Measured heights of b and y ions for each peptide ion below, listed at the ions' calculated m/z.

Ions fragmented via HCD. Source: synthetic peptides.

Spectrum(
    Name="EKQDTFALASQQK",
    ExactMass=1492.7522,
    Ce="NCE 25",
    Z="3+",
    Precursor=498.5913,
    msms={147.113: (3, "y1+"), 245.635: (2, "y4++"), 258.145: (4, "b2+"), 275.171: (5, "y2+"), 281.153: (6, "y5++"), 337.695: (17, "y6++"), 373.214: (4, "y7++"), 375.177: (2, "b6++"), 386.203: (4, "b3+"), 403.230: (4, "y3+"), 410.695: (7, "b7++"), 446.748: (2, "y8++"), 467.237: (6, "b8++"), 490.262: (57, "y4+"), 501.230: (2, "b4+"), 502.756: (2, "b9++"), 546.272: (1, "b10++"), 561.299: (100, "y5+"), 602.278: (8, "b5+"), 674.383: (50, "y6+"), 682.862: (1, "y12++"), 745.420: (27, "y7+"), 749.346: (10, "b6+"), 820.384: (29, "b7+"), 892.489: (2, "y8+"), 933.468: (6, "b8+"), 1004.505: (1, "b9+")}
)

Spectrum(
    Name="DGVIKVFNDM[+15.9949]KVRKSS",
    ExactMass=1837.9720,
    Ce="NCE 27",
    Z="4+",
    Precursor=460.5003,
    msms={106.050: (29, "y1+"), 173.056: (17, "b2+"), 272.124: (13, "b3+"), 385.208: (4, "b4+"), 409.877: (4, "y10+++"), 426.242: (14, "y7++"), 442.899: (4, "y11+++"), 483.755: (9, "y8++"), 485.598: (37, "y12+++"), 523.292: (100, "y13+++"), 540.777: (23, "y9++"), 556.315: (29, "y14+++"), 575.322: (37, "y15+++"), 578.650: (5, "b15+++"), 612.372: (4, "b6+"), 614.311: (32, "y10++"), 663.845: (61, "y11++"), 727.893: (28, "y12++")}
)

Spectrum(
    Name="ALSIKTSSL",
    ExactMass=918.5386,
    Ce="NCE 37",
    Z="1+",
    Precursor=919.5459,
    msms={185.128: (72, "b2+"), 272.160: (100, "b3+"), 535.309: (21, "y5+"), 614.387: (14, "b6+")}
)

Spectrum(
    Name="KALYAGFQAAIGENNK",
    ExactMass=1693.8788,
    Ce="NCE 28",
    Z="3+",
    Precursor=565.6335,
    msms={131.081: (2, "y2++"), 147.113: (17, "y1+"), 261.156: (7, "y2+"), 337.677: (9, "y6++"), 375.199: (14, "y3+"), 376.211: (6, "b7++"), 440.240: (22, "b8++"), 475.758: (27, "b9++"), 504.241: (6, "y4+"), 511.277: (12, "b10++"), 546.278: (6, "y10++"), 547.324: (6, "b5+"), 561.263: (100, "y5+"), 604.345: (32, "b6+"), 674.347: (71, "y6+"), 745.384: (44, "y7+"), 751.414: (25, "b7+"), 783.899: (6, "y15++"), 816.421: (34, "y8+"), 879.472: (15, "b8+"), 950.509: (13, "b9+"), 1021.547: (23, "b10+")}
)

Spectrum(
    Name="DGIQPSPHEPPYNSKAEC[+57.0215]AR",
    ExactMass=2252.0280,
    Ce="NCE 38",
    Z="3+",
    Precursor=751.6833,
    msms={173.056: (6, "b2+"), 175.119: (10, "y1+"), 246.156: (2, "y2+"), 286.140: (30, "b3+"), 367.684: (4, "y6++"), 406.187: (13, "y3+"), 411.200: (3, "y7++"), 414.198: (3, "b4+"), 468.222: (3, "y8++"), 511.251: (1, "b5+"), 535.229: (13, "y4+"), 549.753: (3, "y9++"), 598.280: (15, "y10++"), 598.283: (15, "b6+"), 606.266: (46, "y5+"), 646.806: (77, "y11++"), 711.328: (2, "y12++"), 734.361: (14, "y6+"), 779.857: (6, "y13++"), 821.393: (18, "y7+"), 828.383: (9, "y14++"), 832.395: (1, "b8+"), 920.426: (7, "y16++"), 935.436: (17, "y8+"), 961.437: (5, "b9+"), 1098.500: (8, "y9+"), 1195.552: (18, "y10+"), 1292.605: (100, "y11+"), 1421.648: (8, "y12+")}
)

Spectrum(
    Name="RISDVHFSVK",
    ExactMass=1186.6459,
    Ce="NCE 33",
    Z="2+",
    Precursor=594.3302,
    msms={147.113: (45, "y1+"), 246.181: (10, "y2+"), 333.213: (21, "y3+"), 354.693: (100, "b6++"), 428.227: (19, "b7++"), 471.743: (35, "b8++"), 472.251: (96, "b4+"), 480.282: (10, "y4+"), 571.320: (74, "b5+")}
)

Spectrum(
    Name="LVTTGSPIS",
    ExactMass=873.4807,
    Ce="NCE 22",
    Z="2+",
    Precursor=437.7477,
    msms={106.050: (22, "y1+"), 213.160: (100, "b2+"), 219.134: (9, "y2+"), 314.207: (7, "b3+"), 316.187: (5, "y3+"), 656.361: (14, "b7+"), 662.336: (57, "y7+"), 761.404: (6, "y8+"), 769.445: (14, "b8+")}
)

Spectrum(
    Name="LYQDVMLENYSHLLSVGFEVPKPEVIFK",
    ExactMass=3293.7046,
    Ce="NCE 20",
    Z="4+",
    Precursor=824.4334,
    msms={147.113: (3, "y1+"), 277.155: (68, "b2+"), 294.181: (6, "y2+"), 405.213: (29, "b3+"), 479.292: (5, "y8++"), 506.334: (1, "y4+"), 520.240: (19, "b4+"), 528.826: (3, "y9++"), 619.309: (29, "b5+"), 647.040: (3, "y17+++"), 676.051: (2, "y18+++"), 695.392: (7, "y12++"), 730.405: (5, "y19+++"), 732.429: (3, "y6+"), 744.927: (3, "y13++"), 750.349: (10, "b6+"), 768.419: (12, "y20+++"), 788.443: (18, "y14++"), 803.882: (3, "b13++"), 811.434: (36, "y21+++"), 844.985: (8, "y15++"), 849.128: (36, "y22+++"), 860.424: (3, "b14++"), 863.433: (5, "b7+"), 892.808: (87, "y23+++"), 925.831: (24, "y24+++"), 930.467: (1, "b24+++"), 957.577: (9, "y8+"), 964.174: (68, "y25+++"), 970.056: (2, "y17++"), 992.476: (2, "b8+"), 1001.184: (25, "b26+++"), 1006.860: (100, "y26+++"), 1013.572: (4, "y18++"), 1061.214: (8, "y27+++"), 1095.104: (3, "y19++"), 1106.519: (3, "b9+"), 1152.125: (2, "y20++"), 1185.688: (1, "y10+"), 1216.647: (2, "y21++")}
)

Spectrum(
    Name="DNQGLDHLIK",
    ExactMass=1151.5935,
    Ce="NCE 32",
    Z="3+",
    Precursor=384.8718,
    msms={147.113: (100, "y1+"), 230.077: (27, "b2+"), 255.674: (25, "y4++"), 260.197: (36, "y2+"), 313.187: (95, "y5++"), 369.729: (32, "y6++"), 373.281: (28, "y3+"), 398.240: (20, "y7++"), 510.340: (26, "y4+"), 625.367: (45, "y5+"), 738.451: (6, "y6+"), 795.472: (6, "y7+")}
)

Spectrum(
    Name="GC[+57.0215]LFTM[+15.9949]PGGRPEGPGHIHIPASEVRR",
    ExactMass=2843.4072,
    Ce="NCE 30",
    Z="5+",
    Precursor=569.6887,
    msms={175.119: (6, "y1+"), 215.648: (3, "y3++"), 218.059: (32, "b2+"), 331.143: (7, "b3+"), 407.730: (10, "y7++"), 430.288: (1, "y3+"), 464.272: (3, "y8++"), 509.283: (3, "y14+++"), 532.802: (9, "y9++"), 584.648: (1, "y16+++"), 589.344: (2, "y10++"), 655.689: (2, "y18+++"), 674.696: (4, "y19+++"), 707.047: (100, "y20+++"), 756.059: (14, "y21+++"), 789.741: (17, "y22+++"), 814.453: (16, "y7+"), 838.764: (3, "y23+++"), 876.469: (2, "y16++")}
)

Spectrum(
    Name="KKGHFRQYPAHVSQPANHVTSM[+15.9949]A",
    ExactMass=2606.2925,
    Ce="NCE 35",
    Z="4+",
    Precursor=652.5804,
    msms={129.102: (81, "b2++"), 237.090: (35, "y2+"), 257.197: (10, "b2+"), 314.219: (2, "b3+"), 324.122: (15, "y3+"), 377.727: (4, "b6++"), 405.224: (3, "b10+++"), 425.170: (9, "y4+"), 450.911: (54, "b11+++"), 472.219: (10, "y9++"), 483.934: (19, "b12+++"), 512.944: (40, "b13+++"), 523.288: (10, "b8++"), 524.238: (4, "y5+"), 555.630: (36, "b14+++"), 571.815: (11, "b9++"), 587.981: (6, "b15+++"), 607.333: (86, "b10++"), 611.660: (9, "b16+++"), 629.298: (3, "y12++"), 649.675: (19, "b17+++"), 675.863: (100, "b11++"), 695.361: (33, "b18+++"), 725.397: (33, "b12++"), 728.384: (13, "b19+++"), 762.066: (9, "b20+++"), 768.913: (25, "b13++"), 775.340: (6, "y7+"), 784.375: (6, "y21+++"), 791.077: (7, "b21+++"), 832.942: (29, "b14++"), 916.987: (5, "b16++"), 943.430: (29, "y9+"), 974.008: (31, "b17++"), 1042.538: (5, "b18++"), 1045.569: (3, "b8+"), 1158.521: (6, "y11+")}
)